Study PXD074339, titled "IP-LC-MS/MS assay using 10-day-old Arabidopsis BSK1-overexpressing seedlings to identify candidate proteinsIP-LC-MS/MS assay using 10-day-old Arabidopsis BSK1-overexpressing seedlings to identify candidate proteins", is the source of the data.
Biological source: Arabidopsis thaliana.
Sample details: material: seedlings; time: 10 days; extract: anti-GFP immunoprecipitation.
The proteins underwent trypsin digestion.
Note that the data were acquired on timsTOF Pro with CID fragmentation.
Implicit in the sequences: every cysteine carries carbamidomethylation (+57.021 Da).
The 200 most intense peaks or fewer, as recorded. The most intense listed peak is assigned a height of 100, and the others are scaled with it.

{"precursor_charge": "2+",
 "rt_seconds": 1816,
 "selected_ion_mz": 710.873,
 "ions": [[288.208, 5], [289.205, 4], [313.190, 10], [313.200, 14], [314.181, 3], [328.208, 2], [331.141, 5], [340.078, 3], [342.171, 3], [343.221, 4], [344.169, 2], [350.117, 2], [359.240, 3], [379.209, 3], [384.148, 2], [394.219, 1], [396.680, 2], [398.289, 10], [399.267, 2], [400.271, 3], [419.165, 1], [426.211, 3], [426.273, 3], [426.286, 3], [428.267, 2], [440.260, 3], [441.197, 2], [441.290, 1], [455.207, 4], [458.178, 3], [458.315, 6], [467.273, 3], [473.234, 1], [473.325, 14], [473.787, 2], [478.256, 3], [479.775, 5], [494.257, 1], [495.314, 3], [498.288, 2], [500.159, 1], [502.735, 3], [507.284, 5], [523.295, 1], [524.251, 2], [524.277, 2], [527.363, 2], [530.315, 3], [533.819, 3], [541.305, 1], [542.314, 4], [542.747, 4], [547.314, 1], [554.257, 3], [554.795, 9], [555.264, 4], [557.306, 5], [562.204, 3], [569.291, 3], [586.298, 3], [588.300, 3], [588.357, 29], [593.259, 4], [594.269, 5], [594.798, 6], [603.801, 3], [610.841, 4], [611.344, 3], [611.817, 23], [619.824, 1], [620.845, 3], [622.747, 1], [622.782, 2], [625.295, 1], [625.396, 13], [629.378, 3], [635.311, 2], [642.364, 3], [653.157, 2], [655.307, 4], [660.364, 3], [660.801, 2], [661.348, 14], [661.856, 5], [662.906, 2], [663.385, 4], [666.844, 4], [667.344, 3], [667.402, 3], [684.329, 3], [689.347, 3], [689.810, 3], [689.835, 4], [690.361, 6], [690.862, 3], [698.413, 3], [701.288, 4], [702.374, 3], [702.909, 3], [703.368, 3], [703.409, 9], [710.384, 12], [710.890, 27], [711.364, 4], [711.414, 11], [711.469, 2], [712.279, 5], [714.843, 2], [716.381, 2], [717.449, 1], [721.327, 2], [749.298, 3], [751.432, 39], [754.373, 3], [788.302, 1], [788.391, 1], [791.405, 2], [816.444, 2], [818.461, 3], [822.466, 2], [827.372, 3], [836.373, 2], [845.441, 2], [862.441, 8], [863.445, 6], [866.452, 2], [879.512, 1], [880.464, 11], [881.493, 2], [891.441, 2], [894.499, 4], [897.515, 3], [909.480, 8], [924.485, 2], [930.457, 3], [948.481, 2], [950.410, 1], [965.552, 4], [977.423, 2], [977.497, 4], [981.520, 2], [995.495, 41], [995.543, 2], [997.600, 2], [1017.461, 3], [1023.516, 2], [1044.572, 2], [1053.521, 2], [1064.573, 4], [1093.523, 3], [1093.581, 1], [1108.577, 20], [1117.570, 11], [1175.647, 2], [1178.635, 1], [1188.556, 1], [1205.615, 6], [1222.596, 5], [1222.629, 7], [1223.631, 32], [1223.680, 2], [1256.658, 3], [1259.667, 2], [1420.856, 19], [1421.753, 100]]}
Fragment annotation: 995.495 is y8 | 751.432 is y6 | 588.357 is y5 | 611.817 is y10(2+) | 1108.577 is y9 | 661.348 is y11(2+) | 473.325 is y4 | 880.464 is y7 | 313.190 is b3 | 554.795 is y9(2+) | 862.441 is y7-H2O | 863.445 is y7-H2O isotope | 1205.615 is y10-NH3 | 1222.596 is y10 | 288.208 is y2 | 977.497 is y8-H2O | 426.273 is b4 | 702.374 is precursor-NH3(2+) | 399.267 is y3-NH3 | 524.277 is b5-NH3 | 523.295 is b5-H2O | 541.305 is b5
Best match: VVNLDEYN(deam)GKLR, almost certain
Matched intensity: 29% | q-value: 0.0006 | Observed mass: 1419.731 Da | Stretches of unproven order: G9-K10, L11-R12